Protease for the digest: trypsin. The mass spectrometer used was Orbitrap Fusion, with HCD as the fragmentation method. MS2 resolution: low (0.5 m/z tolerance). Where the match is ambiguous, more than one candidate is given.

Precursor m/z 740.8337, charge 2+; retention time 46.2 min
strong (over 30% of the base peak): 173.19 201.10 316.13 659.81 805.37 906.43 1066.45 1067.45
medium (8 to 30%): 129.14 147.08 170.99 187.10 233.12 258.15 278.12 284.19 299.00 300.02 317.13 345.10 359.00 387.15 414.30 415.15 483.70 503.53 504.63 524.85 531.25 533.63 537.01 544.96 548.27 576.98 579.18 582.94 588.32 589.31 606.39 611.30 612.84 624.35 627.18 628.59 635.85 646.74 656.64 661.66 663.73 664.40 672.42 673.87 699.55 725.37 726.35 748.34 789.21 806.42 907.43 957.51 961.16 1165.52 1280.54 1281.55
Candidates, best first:
#1 SLDVC[Carbamidomethyl]TGC[Carbamidomethyl]GPGVMK	secure, 99%
Formula: C59H101N17O21S3
Calculated mass: 1479.6520 Da
Precursor error: +0.6 ppm
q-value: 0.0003
Neutral mass: 1479.653 Da
Order taken from the database: S1-L2, P10-V12
Annotated peaks: y10 at 1066.45 | b3 at 316.13 | y9 at 906.43 | a2 at 173.19 | y8 at 805.37 | b2 at 201.10 | y10 M+1 at 1067.45 | y12 at 1280.54 | y6 at 588.32 | y2 at 278.12 | a4 at 387.15 | y5 at 531.25 | y11 at 1165.52 | b4 at 415.15 | y1-H2O at 129.14 | y9 M+1 at 907.43 | y6 M+1 at 589.31 | y1 at 147.08 | y7 at 748.34 | y12 M+1 at 1281.55 | y8 M+1 at 806.42